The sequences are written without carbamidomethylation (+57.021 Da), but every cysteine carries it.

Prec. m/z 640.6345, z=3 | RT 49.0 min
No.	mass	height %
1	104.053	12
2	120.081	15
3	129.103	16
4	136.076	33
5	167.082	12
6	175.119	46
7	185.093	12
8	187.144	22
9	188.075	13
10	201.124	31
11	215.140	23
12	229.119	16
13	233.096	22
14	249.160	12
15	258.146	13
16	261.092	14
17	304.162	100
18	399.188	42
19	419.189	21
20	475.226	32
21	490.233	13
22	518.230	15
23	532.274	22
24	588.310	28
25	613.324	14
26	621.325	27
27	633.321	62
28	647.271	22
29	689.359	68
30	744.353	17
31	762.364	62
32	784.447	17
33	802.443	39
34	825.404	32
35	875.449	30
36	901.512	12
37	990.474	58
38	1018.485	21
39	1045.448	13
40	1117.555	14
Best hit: MESGIEPSVDLETLDER (99%)
PTMs: none
Error: -0.7 ppm
Intensity explained: 64%
Backbone bonds with an ion: 11 of 16
Fragment assignments:
m/z 104.053: Imm-M
m/z 167.082: int(PS-H2O)
m/z 175.119: y1
m/z 185.093: int(PS)
m/z 187.144: int(TL-CO)
m/z 201.124: int(DL-CO)
m/z 215.140: int(TL)
m/z 229.119: int(DL)
m/z 233.096: a2
m/z 258.146: int(SGI)
m/z 261.092: b2
m/z 304.162: y2
m/z 399.188: int(PSVD)
m/z 419.189: y3
m/z 490.233: a5
m/z 518.230: b5
m/z 532.274: y4
m/z 633.321: y5
m/z 647.271: b6
m/z 744.353: y6-H2O
m/z 762.364: y6
m/z 875.449: y7
m/z 990.474: y8
m/z 1045.448: b10

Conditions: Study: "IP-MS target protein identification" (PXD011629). Recorded for this sample: material: SDS-PAGE gel band of immunoprecipitate; treatment: immunoprecipitation with monoclonal antibody; extract: antibody pull-down, in-gel digest. Protease for the digest: trypsin. Fragmented by HCD.